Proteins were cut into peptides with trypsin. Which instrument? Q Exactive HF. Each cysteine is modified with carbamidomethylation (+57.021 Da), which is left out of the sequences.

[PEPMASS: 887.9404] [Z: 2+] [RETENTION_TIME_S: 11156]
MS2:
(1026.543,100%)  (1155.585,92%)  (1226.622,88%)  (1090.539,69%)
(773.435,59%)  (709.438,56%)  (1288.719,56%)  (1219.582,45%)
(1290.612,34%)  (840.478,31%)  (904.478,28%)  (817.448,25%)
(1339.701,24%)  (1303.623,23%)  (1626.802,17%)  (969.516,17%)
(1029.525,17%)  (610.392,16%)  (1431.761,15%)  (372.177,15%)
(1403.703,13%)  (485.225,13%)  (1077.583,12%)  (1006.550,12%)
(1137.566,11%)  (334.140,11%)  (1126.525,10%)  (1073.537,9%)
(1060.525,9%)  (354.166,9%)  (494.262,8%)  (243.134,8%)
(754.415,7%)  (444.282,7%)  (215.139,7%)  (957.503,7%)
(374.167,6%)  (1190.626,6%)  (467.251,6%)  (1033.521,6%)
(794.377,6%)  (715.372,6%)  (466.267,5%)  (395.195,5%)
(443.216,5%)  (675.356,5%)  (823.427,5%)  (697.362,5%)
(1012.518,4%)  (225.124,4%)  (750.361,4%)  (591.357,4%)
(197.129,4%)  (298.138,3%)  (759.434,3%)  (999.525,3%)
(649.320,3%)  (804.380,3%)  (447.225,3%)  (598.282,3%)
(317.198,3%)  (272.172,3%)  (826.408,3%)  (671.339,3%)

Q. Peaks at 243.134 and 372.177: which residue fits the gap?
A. The difference is 129.043, which corresponds to glutamate (E), residue mass 129.043.

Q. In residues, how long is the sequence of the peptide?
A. 16 residues long.

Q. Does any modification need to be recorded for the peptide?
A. Yes, it has oxidation on M13.

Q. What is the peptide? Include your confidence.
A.
* EIELAEGEMPGLM(ox)ALR [almost certain]

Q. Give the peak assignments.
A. 215.139: a2, 225.124: b2-H2O, 243.134: b2, 354.166: b3-H2O, 372.177: b3, 443.216: int ELAE, 467.251: b4-H2O, 709.438: y7-CH4SO, 773.435: y7, 823.427: y15++, 840.478: y8-CH4SO, 904.478: y8, 969.516: y9-CH4SO, 1026.543: y10-CH4SO, 1033.521: y9, 1090.539: y10, 1155.585: y11-CH4SO, 1219.582: y11, 1226.622: y12-CH4SO, 1290.612: y12, 1339.701: y13-CH4SO, 1403.703: y13

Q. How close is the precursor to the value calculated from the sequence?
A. Expected m/z 887.9393; deviation +1.2 ppm.

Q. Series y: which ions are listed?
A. y7, y8, y9, y10, y11, y12, y13 and y15.

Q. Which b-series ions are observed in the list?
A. b2 and b3.